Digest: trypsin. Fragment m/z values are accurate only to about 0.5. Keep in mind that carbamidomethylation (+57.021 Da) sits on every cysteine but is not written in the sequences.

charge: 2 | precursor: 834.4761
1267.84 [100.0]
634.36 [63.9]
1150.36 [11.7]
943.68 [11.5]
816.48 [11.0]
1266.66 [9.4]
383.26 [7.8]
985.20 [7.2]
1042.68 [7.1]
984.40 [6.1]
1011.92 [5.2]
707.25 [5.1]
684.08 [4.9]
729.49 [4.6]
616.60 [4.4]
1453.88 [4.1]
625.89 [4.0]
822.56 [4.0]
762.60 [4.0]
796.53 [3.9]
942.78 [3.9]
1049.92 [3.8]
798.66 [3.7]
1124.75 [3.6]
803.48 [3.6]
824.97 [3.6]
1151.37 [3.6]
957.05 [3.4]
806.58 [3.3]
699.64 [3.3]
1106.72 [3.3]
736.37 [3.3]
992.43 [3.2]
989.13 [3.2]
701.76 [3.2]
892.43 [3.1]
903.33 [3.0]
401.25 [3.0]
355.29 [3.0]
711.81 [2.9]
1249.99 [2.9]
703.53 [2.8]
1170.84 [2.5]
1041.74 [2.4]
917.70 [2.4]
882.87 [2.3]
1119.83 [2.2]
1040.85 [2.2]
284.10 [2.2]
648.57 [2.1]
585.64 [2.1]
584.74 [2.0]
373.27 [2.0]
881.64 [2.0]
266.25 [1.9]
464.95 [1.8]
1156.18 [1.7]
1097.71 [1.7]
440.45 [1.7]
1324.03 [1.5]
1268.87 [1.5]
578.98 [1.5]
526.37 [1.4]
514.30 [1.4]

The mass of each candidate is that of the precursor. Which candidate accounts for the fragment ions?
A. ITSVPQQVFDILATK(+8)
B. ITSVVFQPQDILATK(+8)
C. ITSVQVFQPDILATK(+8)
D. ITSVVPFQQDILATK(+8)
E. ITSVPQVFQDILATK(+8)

E, i.e. ITSVPQVFQDILATK(+8). Totals of matched b and y ions: 10 for A, 8 for B, 9 for C, 8 for D and 12 for E.

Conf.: 99%
Fragment annotation: 373.27 -> a4; 383.26 -> b4-18; 401.25 -> b4; 440.45 -> y4; 634.36 -> y11^2; 684.08 -> y12^2; 796.53 -> y7; 943.68 -> y8; 1042.68 -> y9; 1097.71 -> b10-18; 1170.84 -> y10; 1267.84 -> y11; 1268.87 -> y11 iso1; 1453.88 -> y13